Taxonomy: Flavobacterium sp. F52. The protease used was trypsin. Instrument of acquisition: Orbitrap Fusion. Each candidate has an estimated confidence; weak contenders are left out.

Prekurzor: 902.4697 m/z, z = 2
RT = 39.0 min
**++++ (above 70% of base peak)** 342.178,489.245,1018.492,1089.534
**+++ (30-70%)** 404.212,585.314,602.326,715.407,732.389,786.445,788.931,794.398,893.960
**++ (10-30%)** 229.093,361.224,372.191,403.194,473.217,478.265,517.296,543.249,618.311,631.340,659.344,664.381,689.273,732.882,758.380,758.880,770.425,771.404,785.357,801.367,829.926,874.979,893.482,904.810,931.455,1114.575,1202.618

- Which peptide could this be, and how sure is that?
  {"NNLFLLASHYNIDAAK": "99%"}

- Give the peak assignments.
  b2 (229.093), b3 (342.178), y4 (404.212), b4 (489.245), y5 (517.296), b5-NH3 (585.314), b5 (602.326), y6 (631.340), b6 (715.407), b13²⁺ (758.380), b13²⁺ isotope (758.880), b7 (786.445), y7 (794.398), prec-H2O²⁺ (893.482), prec-NH3²⁺ (893.960), y8 (931.455), y9 (1018.492), y10 (1089.534), y11 (1202.618)